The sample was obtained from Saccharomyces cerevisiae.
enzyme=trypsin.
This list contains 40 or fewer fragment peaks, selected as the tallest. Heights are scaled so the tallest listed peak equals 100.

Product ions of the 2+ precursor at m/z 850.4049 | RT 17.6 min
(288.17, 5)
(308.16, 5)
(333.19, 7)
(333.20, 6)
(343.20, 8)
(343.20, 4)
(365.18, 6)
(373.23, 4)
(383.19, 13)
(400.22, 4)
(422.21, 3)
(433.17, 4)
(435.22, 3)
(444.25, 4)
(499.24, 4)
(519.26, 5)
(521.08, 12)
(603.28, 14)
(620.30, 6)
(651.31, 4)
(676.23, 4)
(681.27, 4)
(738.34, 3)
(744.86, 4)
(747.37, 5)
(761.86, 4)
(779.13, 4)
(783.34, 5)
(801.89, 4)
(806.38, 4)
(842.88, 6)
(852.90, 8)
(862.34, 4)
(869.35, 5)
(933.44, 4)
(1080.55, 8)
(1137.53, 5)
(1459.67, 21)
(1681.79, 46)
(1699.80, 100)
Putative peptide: QITGYGFADSNNVWK (0.99)
Formula: C77H110N20O24
Monoisotopic mass: 1698.8002 Da
Precursor mass error: -2.9 ppm
Intensity explained: 44%
Cleavages seen: 6 of 14
Source protein: Dolichyl-phosphate-mannose--protein mannosyltransferase 6 (PMT6, P42934)
Residues: 376-390
Organism: Saccharomyces cerevisiae
Precursor neutral mass: 1698.795 Da
Residues the ladder does not order: Q1-T3, A8-V13, W14-K15
Peak assignments: prec = 1699.80, b6-NH3 = 603.28, b4-NH3 = 383.19, b3 = 343.20, y2 = 333.19, b6 = 620.30, y10 = 1137.53, b4 = 400.22, y8 = 933.44